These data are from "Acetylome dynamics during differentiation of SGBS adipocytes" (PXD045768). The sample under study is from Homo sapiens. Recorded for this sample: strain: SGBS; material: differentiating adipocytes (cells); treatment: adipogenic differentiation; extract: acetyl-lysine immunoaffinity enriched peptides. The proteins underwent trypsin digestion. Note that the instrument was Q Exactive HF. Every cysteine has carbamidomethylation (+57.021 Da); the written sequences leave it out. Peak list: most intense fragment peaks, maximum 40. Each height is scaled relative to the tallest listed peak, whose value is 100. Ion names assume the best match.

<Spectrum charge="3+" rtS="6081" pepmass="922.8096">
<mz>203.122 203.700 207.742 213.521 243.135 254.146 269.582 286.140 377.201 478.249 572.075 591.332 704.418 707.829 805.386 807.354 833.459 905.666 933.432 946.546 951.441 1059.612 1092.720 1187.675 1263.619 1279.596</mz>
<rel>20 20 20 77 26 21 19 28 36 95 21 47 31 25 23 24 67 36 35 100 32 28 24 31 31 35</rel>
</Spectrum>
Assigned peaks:
y3 377.201
y4 478.249
y5 591.332
y6 704.418
y7 833.459
y8 946.546
y9 1059.612
y10 1187.675
b8 951.441
b8-H2O 933.432
internal LE 243.135
internal DK[Acetyl] 286.140
Top hit: VIGM[Oxidation]HYFSPVDK[Acetyl]M[Oxidation]QLLEIITTEK
Certainty: 0.90
Also possible: none close
Modifications: oxidation on M4, acetylation on K12 and oxidation on M13; Chemical formula: C125H200N28O38S2; Mass error: +1.8 ppm; Share of listed intensity explained: 58%; Backbone bonds with an ion: 9 of 22; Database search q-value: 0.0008; Species: Homo sapiens; Stretches of unproven order: V1-S8, P9-M13, T21-K23